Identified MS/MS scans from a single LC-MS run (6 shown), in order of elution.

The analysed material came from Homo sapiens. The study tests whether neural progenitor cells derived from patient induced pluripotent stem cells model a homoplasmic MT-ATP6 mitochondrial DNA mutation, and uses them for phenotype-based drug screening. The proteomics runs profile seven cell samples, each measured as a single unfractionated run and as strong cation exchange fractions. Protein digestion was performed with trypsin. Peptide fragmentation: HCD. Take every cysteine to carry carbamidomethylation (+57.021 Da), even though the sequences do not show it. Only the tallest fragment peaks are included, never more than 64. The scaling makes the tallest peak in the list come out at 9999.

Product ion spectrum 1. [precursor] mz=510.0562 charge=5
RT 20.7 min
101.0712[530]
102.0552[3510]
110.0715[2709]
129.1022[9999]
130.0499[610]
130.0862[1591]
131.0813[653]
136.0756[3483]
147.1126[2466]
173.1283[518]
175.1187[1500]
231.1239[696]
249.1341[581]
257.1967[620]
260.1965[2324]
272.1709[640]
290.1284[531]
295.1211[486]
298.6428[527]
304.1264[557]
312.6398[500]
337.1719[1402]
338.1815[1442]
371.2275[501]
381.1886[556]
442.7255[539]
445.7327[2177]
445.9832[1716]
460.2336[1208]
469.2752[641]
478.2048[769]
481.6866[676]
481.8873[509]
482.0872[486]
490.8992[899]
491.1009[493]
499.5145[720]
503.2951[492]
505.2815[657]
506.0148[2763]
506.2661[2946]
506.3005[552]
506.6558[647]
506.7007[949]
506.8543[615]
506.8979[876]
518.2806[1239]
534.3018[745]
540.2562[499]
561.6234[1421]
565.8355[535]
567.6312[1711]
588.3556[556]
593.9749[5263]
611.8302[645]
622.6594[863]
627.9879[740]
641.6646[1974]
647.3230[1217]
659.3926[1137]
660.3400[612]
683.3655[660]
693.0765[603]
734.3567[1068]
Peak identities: imm. E 102.0552, imm. H 110.0715, y1-H2O 129.1022, y1-NH3 130.0862, imm. Y 136.0756, y1 147.1126, b2-NH3 249.1341, y2 260.1965, b5-NH3^2+ 304.1264, b5^2+ 312.6398, y3-H2O 371.2275, b3 381.1886, b4-NH3 478.2048, y4 518.2806, y16^3+ 622.6594, y17^3+ 641.6646, y5 647.3230, y6 734.3567
Putative peptide: KHDNEGSGSKRPKVEYSEEELK 90%

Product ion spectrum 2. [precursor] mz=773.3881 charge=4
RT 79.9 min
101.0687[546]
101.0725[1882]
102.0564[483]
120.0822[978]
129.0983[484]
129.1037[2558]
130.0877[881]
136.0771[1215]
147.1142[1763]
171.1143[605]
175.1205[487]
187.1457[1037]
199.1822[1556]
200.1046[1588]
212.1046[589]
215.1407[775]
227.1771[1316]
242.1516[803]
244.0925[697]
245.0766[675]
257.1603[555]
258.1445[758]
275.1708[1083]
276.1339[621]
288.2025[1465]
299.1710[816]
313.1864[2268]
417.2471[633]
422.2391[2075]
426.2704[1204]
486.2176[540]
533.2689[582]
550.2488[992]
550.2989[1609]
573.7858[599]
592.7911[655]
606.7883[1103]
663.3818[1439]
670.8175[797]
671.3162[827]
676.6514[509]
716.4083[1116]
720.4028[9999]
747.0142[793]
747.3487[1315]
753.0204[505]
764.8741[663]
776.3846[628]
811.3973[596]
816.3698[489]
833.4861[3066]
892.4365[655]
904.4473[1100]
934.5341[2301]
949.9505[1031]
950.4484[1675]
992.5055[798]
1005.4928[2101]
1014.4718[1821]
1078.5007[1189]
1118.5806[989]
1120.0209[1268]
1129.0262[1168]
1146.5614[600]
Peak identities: imm. E 102.0564, imm. F 120.0822, b2^2+ 129.1037, y1-NH3 130.0877, imm. Y 136.0771, y1 147.1142, LG internal 171.1143, TL-CO internal 187.1457, TL internal 215.1407, QL internal 242.1516, ED internal 245.0766, y2-H2O 257.1603, y2-NH3 258.1445, y2 275.1708, QF internal 276.1339, GLQ internal 299.1710, y7^2+ 417.2471, y3 422.2391, b7^2+ 486.2176, y4-NH3 533.2689, b8^2+ 550.2488, y4 550.2989, b9^2+ 606.7883, y5 663.3818, b10^2+ 670.8175, b10^2+ M+1 671.3162, b16^3+ 676.6514, y6 720.4028, b18^3+ 753.0204, b6 811.3973, y7 833.4861, b14^2+ 892.4365, y8 934.5341, b15^2+ 949.9505, b15^2+ M+1 950.4484, b16^2+ 1014.4718, b17^2+ 1078.5007, b18-H2O^2+ 1120.0209, b18^2+ 1129.0262
Putative peptide: KKDFEYCQLQSKVEDEQTLGLQFQK as its M+1 isotope 90%

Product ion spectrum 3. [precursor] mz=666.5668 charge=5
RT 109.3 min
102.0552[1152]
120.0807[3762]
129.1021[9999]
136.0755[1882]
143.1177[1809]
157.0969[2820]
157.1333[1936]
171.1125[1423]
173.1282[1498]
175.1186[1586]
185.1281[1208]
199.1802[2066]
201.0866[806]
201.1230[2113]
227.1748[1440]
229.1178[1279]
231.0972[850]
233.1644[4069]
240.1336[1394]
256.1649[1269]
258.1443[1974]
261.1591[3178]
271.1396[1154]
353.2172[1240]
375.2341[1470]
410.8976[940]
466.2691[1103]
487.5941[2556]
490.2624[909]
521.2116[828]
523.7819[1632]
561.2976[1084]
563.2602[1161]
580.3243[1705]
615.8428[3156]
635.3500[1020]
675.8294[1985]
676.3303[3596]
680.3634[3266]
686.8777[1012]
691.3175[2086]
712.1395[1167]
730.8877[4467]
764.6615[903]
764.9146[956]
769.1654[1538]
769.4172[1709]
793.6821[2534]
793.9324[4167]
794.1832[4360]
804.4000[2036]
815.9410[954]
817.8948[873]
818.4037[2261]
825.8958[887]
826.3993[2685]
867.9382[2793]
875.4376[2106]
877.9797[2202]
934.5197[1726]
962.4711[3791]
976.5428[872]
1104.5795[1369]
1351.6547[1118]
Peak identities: imm. E 102.0552, a2 129.1021, b2 157.0969, y1 175.1186, b3 256.1649, y3 375.2341, y11^3+ 410.8976, y8^2+ 466.2691, y13^3+ 487.5941, y4 490.2624, y9^2+ 523.7819, y5 561.2976, y10^2+ 580.3243, y11^2+ 615.8428, y12^2+ 680.3634, y13^2+ 730.8877, y15^2+ 815.9410, b17^2+ 877.9797, b18^2+ 934.5197
Putative peptide: GVVEVTHDLQKHLAGLGLTEAIDKNKADLSR as its M+1 isotope 90%

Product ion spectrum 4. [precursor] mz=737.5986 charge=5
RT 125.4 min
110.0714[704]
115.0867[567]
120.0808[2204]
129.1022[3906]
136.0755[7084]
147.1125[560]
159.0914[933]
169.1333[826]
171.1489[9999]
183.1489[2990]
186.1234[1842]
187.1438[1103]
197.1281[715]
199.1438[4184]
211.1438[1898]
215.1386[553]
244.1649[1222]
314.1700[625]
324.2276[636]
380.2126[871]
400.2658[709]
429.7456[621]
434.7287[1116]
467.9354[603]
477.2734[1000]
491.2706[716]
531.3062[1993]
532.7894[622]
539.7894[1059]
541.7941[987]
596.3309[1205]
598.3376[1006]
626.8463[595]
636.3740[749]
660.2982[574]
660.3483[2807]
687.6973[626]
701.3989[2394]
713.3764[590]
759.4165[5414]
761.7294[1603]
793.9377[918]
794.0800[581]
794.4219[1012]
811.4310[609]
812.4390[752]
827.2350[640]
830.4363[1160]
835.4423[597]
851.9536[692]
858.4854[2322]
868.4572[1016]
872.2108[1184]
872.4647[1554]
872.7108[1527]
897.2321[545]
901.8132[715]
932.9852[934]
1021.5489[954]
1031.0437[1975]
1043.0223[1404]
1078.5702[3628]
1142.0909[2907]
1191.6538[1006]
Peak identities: imm. H 110.0714, y1-H2O 129.1022, imm. Y 136.0755, y1 147.1125, imm. W 159.0914, PV-CO internal 169.1333, a2 171.1489, PI-CO internal 183.1489, GK internal 186.1234, IT-CO internal 187.1438, PV internal 197.1281, b2 199.1438, PI internal 211.1438, IT internal 215.1386, y2 244.1649, b3 314.1700, PII internal 324.2276, y6^2+ 380.2126, y3 400.2658, y7^2+ 429.7456, b8^2+ 434.7287, y12^3+ 467.9354, b9^2+ 491.2706, y4 531.3062, b10-H2O^2+ 532.7894, y9^2+ 539.7894, b10^2+ 541.7941, y10^2+ 596.3309, b11^2+ 598.3376, b12^2+ 626.8463, y5 660.3483, y19^3+ 687.6973, y12^2+ 701.3989, y6 759.4165, b22^3+ 761.7294, y15^2+ 793.9377, b23^3+ 794.0800, y22^3+ 811.4310, b15^2+ 812.4390, y23^3+ 830.4363, y7 858.4854, b8 868.4572, y25^3+ 901.8132, y17^2+ 932.9852, y8 1021.5489, y19^2+ 1031.0437, y9 1078.5702, b22^2+ 1142.0909, y10 1191.6538
Putative peptide: VVDTTKHSITLGWGKPVYDGGAPIIGYVVEMRPK 99%

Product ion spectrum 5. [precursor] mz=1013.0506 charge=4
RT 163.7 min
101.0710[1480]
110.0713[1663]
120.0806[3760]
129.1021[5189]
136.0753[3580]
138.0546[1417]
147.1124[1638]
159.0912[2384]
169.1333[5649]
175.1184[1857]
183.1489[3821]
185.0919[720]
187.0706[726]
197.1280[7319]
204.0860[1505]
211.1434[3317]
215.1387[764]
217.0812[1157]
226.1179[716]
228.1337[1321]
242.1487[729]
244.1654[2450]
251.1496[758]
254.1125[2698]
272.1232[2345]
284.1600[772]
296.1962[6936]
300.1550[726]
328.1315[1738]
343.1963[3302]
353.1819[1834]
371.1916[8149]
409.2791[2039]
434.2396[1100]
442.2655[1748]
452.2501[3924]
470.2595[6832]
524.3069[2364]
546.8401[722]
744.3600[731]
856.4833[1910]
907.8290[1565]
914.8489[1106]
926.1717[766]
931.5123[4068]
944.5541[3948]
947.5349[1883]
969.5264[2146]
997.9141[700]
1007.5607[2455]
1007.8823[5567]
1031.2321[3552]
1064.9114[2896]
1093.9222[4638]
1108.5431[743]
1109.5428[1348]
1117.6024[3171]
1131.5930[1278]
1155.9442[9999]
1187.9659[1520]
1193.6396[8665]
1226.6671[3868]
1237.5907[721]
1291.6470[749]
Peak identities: imm. Q 101.0710, imm. F 120.0806, imm. W 159.0912, PV-CO internal 169.1333, y1 175.1184, SP internal 185.0919, DA internal 187.0706, PV internal 197.1280, QP internal 226.1179, NL internal 228.1337, b3-H2O 254.1125, b3 272.1232, SPV internal 284.1600, PVV internal 296.1962, IDA internal 300.1550, a4 343.1963, b4-H2O 353.1819, b4 371.1916, PVVI internal 409.2791, a5 442.2655, b5-H2O 452.2501, b5 470.2595, PVVID internal 524.3069, y24^3+ 907.8290, y25^3+ 931.5123, y28^3+ 1031.2321, y29^3+ 1064.9114, y30^3+ 1093.9222, y31^3+ 1117.6024, y32^3+ 1155.9442, y33^3+ 1193.6396, y34^3+ 1226.6671
Putative peptide: SSPVVIDASTAIDAPSNLRFLATTPNSLLVSWQPPRAR as its M+1 isotope 85%

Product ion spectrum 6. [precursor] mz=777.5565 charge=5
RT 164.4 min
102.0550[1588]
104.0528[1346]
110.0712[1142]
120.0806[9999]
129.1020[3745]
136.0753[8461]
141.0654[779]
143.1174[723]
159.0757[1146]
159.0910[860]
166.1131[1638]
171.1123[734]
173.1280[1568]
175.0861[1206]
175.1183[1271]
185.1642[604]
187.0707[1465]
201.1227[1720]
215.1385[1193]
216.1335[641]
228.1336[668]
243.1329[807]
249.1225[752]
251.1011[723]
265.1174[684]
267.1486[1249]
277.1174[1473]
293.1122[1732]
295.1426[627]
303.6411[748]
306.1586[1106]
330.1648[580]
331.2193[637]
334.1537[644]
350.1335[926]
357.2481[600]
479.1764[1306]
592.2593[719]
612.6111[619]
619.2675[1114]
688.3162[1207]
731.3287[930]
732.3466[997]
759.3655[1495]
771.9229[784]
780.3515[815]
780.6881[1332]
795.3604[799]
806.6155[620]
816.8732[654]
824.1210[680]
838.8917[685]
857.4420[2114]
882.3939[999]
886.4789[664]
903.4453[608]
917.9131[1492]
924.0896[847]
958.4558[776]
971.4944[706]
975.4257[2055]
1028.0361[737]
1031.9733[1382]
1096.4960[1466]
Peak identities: imm. E 102.0550, imm. M 104.0528, imm. H 110.0712, imm. F 120.0806, imm. Y 136.0753, a2 159.0757, y2^2+ 166.1131, y1 175.1183, b2 187.0707, EI-CO internal 215.1385, SK internal 216.1335, EI internal 243.1329, FE-CO internal 249.1225, YE-CO internal 265.1174, FF-CO internal 267.1486, FE internal 277.1174, YE internal 293.1122, FF internal 295.1426, y4^2+ 303.6411, y2 331.2193, b3 350.1335, b4 479.1764, b5 592.2593, y17^3+ 688.3162, y18^3+ 731.3287, y12^2+ 759.3655, y19^3+ 780.3515, y19^3+ M+1 780.6881, y13^2+ 816.8732, y14^2+ 882.3939, y15^2+ 917.9131, y16^2+ 975.4257, y17^2+ 1031.9733, y18^2+ 1096.4960
Putative peptide: ADYEIASKEQDFFFELDAMDHLQSFIADCDRR as its M+1 isotope 90%